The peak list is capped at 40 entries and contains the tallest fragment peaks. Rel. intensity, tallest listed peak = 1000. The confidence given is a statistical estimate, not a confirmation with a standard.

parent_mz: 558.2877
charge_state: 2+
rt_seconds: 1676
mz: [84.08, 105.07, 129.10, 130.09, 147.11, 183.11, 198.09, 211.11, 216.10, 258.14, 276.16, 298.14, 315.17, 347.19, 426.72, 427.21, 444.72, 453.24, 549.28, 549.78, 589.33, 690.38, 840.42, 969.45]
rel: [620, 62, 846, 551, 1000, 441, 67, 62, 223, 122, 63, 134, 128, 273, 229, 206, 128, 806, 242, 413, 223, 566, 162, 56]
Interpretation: (-17.03)-QVSQTNKAEK, 0.99
Modified residues: cyclisation to pyroglutamate on the N-terminus; Formula: C46H78N14O18; Calculated monoisotopic mass: 1114.5619 Da; Bonds covered: 7 of 9; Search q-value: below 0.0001; Protein: Nucleoprotein/polynucleotide-associated enzyme (PP_1658, Q88MB6); Taxon: Pseudomonas putida; Measured neutral mass: 1114.561 Da
Fragment matches: Imm-K-NH3 84.08; y1-H2O 129.10; y1-NH3 130.09; y1 147.11; a2 183.11; int SQ-H2O 198.09; b2 211.11; int SQ 216.10; y2-H2O 258.14; y2 276.16; b3 298.14; int VSQ 315.17; y3 347.19; y8-NH3^2 444.72; y8^2 453.24; precursor-H2O^2 549.28; precursor-NH3^2 549.78; y5 589.33; y6 690.38; b8 840.42; b9 969.45

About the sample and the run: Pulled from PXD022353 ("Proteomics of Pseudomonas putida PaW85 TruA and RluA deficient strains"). The sample comes from Pseudomonas putida KT2440. The sample: strain: PaW85 (KT2440 isogenic); material: whole cells; genotype: truA deletion; medium: M9 glucose + casamino acids; time: mid-log phase. The digest was prepared with trypsin. Note that the instrument was LTQ Orbitrap XL.